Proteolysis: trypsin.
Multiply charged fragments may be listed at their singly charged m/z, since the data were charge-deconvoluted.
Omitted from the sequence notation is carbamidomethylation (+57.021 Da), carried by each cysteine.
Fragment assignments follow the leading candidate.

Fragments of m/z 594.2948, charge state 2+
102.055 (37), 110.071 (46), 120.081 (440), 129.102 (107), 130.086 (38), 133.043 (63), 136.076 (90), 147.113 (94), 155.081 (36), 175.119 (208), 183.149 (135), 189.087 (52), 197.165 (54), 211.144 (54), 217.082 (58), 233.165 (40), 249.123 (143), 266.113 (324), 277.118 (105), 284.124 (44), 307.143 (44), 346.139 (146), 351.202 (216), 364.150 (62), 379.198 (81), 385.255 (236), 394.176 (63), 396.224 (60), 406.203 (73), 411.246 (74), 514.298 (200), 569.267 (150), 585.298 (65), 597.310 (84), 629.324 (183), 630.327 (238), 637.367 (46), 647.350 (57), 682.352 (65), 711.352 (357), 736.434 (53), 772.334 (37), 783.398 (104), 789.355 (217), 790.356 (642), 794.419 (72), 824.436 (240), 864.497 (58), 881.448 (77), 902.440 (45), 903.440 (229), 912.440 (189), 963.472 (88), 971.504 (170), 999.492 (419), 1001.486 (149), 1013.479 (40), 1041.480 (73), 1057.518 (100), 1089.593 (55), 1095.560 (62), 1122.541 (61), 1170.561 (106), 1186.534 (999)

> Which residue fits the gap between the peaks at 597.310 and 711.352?
Delta = 114.042; match: asparagine (N) (residue mass 114.043).

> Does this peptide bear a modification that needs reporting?
No.

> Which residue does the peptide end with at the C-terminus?
Arginine, i.e. R.

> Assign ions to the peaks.
175.12 [y1], 411.25 [y3], 597.31 [y5], 711.35 [y6], 824.44 [y7], 971.50 [y8], 217.08 [b2], 364.15 [b3], 346.14 [b3-18], 189.09 [a2], 110.07 [immonium H], 120.08 [immonium F]

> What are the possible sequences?
DTFLNADHVR
Estimated confidence: secure, 99%

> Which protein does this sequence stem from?
Intron-binding protein aquarius isoform X1 (LOC104213116, A0A1U7UXT2, Nicotiana sylvestris), residues 779 to 788; it is shared, with other genes numbering 2.